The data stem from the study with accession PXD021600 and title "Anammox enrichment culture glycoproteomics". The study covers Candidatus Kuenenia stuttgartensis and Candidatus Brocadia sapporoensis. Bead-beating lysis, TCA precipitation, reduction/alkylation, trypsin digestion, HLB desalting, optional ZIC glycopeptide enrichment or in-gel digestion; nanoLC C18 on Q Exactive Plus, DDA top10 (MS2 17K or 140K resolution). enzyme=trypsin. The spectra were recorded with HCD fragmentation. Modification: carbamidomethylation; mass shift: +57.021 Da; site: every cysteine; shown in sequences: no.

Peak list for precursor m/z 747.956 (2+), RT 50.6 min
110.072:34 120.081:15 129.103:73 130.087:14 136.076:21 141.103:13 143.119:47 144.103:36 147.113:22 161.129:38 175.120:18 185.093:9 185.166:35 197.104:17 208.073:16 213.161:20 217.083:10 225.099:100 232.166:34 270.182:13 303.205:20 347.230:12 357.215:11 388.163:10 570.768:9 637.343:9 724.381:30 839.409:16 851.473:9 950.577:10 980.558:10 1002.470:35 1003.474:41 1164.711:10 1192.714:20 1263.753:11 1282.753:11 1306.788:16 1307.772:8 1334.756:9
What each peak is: no ion series assigned
Matches: no peptide assigned